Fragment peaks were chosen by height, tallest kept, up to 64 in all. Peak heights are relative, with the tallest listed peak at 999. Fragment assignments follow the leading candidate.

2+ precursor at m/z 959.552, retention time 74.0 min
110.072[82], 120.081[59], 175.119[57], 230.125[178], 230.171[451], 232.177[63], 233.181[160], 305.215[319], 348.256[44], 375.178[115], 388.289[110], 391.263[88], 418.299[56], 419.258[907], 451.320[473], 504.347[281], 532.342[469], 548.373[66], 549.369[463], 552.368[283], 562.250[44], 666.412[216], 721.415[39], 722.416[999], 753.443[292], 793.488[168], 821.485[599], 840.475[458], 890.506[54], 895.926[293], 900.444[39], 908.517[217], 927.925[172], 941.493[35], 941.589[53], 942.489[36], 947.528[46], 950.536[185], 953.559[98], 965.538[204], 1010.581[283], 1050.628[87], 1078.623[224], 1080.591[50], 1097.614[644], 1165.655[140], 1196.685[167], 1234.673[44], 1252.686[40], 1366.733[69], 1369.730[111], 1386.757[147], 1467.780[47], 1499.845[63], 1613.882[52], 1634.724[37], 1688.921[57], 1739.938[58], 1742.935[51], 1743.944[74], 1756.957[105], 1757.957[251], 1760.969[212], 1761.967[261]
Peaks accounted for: 305.215 = intact tag; 391.263 = a1; 419.258 = b1; 451.320 = y1; 504.347 = a2; 532.342 = b2; 552.368 = y2; 666.412 = y3; 722.416 = b3; 753.443 = y4; 793.488 = a4; 821.485 = b4; 840.475 = y5; 890.506 = b5-H2O; 908.517 = b5; 947.528 = b6-H2O; 950.536 = precursor-H2O++; 953.559 = y6; 965.538 = b6; 1010.581 = y7; 1050.628 = a7; 1078.623 = b7; 1080.591 = y8-NH3; 1097.614 = y8; 1165.655 = b8; 1196.685 = y9; 1234.673 = b9-H2O; 1252.686 = b9; 1366.733 = b10; 1369.730 = y10-NH3; 1386.757 = y10; 1467.780 = b11; 1499.845 = y11
Likeliest peptide: [TMTpro]-NIW[Trp->Kynurenin]VSGLSSNTK[TMTpro]
P(correct): 90%
Runners-up: none close
Molecular formula: C72[13C]14H142N18[15N]4O26 | Monoisotopic mass: 1917.0817 Da | Protein match: SAFB-like transcription modulator (SLTM, Q9NWH9) | Neutral mass: 1917.089 Da

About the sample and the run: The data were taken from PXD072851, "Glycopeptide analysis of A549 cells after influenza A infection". Sample conditions: organism: Homo sapiens; influenza A virus; strain: A549; material: cells; fraction: F14. Enzyme: trypsin. Fragmentation was carried out by HCD.